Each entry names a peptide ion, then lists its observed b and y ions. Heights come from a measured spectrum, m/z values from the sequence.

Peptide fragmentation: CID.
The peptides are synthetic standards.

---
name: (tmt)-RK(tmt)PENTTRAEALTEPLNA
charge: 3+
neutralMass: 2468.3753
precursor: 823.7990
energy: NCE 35
moz: [1190.67,1133.65,1077.11,1028.53,964.06,913.54,856.99,750.89,743.53,721.44,643.39,485.32,414.23,372.27]
RelativeIntensity: [14,414,14,1000,100,86,29,43,29,43,43,43,71,14]
assignment: ["b17 2+","b16 2+","b15 2+","y10","b13 2+","b12 2+","b11 2+","y14 2+","b2","b8 2+","b7 2+","b4 2+","y4","b2 2+"]

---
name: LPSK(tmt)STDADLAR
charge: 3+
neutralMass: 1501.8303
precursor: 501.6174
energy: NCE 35
moz: [848.41,761.38,695.38,664.87,660.33,655.43,646.85,629.35,603.34,572.81,545.30,479.77,474.27,422.26,371.74,359.24,328.22,211.14,175.12]
RelativeIntensity: [211,132,448,53,474,26,1000,53,211,263,237,421,105,53,79,237,211,79,53]
assignment: ["y8","y7","y11 2+","b11 2+","y6","b4","y10 2+","b10 2+","y9 2+","b9 2+","y5","b7 2+","y4","b6 2+","b5 2+","y3","b4 2+","b2","y1"]

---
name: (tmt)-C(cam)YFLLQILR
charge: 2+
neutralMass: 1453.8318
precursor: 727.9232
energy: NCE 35
moz: [1280.73,1167.64,1065.65,1054.56,926.50,902.58,813.42,755.51,700.33,642.43,553.26,529.35,451.79,401.29,390.20,288.20]
RelativeIntensity: [190,300,570,660,480,390,1000,210,820,250,250,120,20,50,330,30]
assignment: ["b8","b7","y8","b6","b5","y7","b4","y6","b3","y5","b2","y4","y7 2+","y3","b1","y2"]

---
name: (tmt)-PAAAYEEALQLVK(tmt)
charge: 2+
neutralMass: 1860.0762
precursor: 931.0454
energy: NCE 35
moz: [1534.87,1485.82,1463.83,1392.79,1386.75,1321.76,1273.66,1158.69,1145.60,1032.52,1029.65,961.48,900.61,832.44,829.57,767.94,732.42,716.49,703.40,588.43,540.33,515.33,475.34,469.30,398.26,376.28,327.22]
RelativeIntensity: [90,580,310,480,550,740,660,610,780,1000,570,850,620,800,480,20,20,510,610,580,870,10,560,740,520,940,20]
assignment: ["y12","b12","y11","y10","b11","y9","b10","y8","b9","b8","y7","b7","y6","b6","y5","y12 2+","y11 2+","y4","b5","y3","b4","y7 2+","y2","b3","b2","y1","b1"]

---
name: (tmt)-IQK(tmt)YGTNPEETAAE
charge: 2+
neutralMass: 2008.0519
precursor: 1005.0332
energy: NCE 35
moz: [1666.81,1618.88,1538.75,1489.84,1263.75,1181.50,1149.70,1048.66,991.63,931.51,895.99,860.36,828.57,809.95,746.32,745.42,680.90,632.38,471.31,343.25]
RelativeIntensity: [20,40,30,30,540,20,100,50,60,910,1000,860,100,860,120,410,50,360,30,30]
assignment: ["y13","b10","y12","b9","b7","y11","b6","b5","b4","b13 2+","b12 2+","y8","b3","b10 2+","y7","b9 2+","b8 2+","b7 2+","b2","b1"]

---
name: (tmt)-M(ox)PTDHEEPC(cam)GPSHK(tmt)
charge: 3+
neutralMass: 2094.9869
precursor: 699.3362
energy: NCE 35
moz: [1085.48,1011.52,956.43,914.47,860.87,827.39,792.34,754.44,703.84,671.78,635.31,600.37,591.77,570.79,543.24,513.33,506.27,478.72,457.74,414.20,377.72,377.21,376.28]
RelativeIntensity: [211,211,79,53,158,26,26,132,79,290,105,53,53,105,237,105,1000,79,53,26,105,26,105]
assignment: ["b7","y7","b6","y6","b13 2+","b5","b12 2+","y5","y10 2+","b9 2+","y9 2+","y3","b8 2+","y8 2+","b7 2+","y2","y7 2+","b6 2+","y6 2+","b5 2+","y5 2+","b1","y1"]

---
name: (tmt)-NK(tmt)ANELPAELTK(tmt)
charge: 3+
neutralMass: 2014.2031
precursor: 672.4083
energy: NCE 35
moz: [1129.67,1128.68,1015.59,1000.62,887.54,886.55,836.51,820.47,790.49,772.51,769.95,719.45,713.41,701.47,657.88,648.89,613.37,590.41,565.34,564.84,508.30,500.82,477.32,443.78,386.76,376.28,351.24]
RelativeIntensity: [70,130,50,50,620,40,10,50,80,10,140,110,270,30,20,150,80,160,100,1000,590,20,190,110,20,80,10]
assignment: ["y8","b6","b5","y7","y6","b4","y11 2+","b11 2+","y5","b3","b10 2+","y4","b9 2+","b2","y10 2+","b8 2+","b7 2+","y3","y8 2+","b6 2+","b5 2+","y7 2+","y2","b4 2+","b3 2+","y1","b2 2+"]

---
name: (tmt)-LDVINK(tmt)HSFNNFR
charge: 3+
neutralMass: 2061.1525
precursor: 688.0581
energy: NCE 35
moz: [1141.73,944.53,921.43,870.99,860.46,813.97,802.95,784.48,756.95,753.41,697.34,670.43,639.85,571.37,557.35,550.27,461.22,458.28,436.23,343.25,322.19]
RelativeIntensity: [10,380,160,130,310,130,1000,250,70,130,140,190,390,270,190,30,10,570,20,130,20]
assignment: ["b6","b12 2+","y7","b11 2+","y12 2+","b10 2+","y11 2+","b5","b9 2+","y10 2+","y5","b4","y8 2+","b6 2+","b3","y4","y7 2+","b2","y3","b1","y2"]